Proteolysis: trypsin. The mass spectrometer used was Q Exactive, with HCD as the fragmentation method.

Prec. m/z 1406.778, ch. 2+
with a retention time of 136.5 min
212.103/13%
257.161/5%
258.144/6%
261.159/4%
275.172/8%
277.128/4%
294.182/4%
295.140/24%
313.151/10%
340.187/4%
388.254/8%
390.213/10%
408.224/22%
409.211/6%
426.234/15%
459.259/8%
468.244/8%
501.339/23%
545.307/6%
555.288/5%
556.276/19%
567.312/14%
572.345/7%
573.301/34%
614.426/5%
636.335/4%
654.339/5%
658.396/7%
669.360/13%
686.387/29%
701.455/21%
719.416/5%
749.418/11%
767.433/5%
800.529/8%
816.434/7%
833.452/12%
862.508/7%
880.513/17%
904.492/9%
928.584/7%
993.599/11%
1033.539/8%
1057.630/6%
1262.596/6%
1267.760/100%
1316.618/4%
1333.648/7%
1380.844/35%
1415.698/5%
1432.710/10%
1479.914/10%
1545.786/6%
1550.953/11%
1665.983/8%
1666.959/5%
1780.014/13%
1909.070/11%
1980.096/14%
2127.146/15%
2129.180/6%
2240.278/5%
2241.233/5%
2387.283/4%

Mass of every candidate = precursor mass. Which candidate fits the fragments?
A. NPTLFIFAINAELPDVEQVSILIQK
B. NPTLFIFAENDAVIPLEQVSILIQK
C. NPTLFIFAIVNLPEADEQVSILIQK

Option B. Matched b and y ions per candidate: 20 for A, 30 for B and 20 for C.

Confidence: very high, 99%
Assignments:
1267.760: y_11
1380.844: y_12
573.301: b_5
686.387: b_6
295.140: b_3-H2O
501.339: y_4
408.224: b_4-H2O
701.455: y_6
556.276: b_5-NH3
2127.146: y_19
426.234: b_4
1980.096: y_18
567.312: PLEQV internal
1780.014: y_16
212.103: b_2
669.360: b_6-NH3
833.452: b_7
1909.070: y_17
1550.953: y_14
1479.914: y_13
1432.710: b_13
313.151: b_3
904.492: b_8
388.254: y_3
275.172: y_2
468.244: PLEQ internal
1033.539: b_9
459.259: PTLF internal
800.529: y_7
1665.983: y_15
928.584: y_8
816.434: b_7-NH3
1333.648: b_12
572.345: PTLFI internal
658.396: a_6
1545.786: b_14
1057.630: y_9
258.144: y_2-NH3
545.307: a_5
1262.596: b_11
409.211: b_4-NH3
257.161: y_2-H2O
1415.698: b_13-NH3
2240.278: y_20
614.426: y_5
719.416: PTLFIF internal
555.288: b_5-H2O
1316.618: b_12-NH3
340.187: PLE internal
261.159: LF internal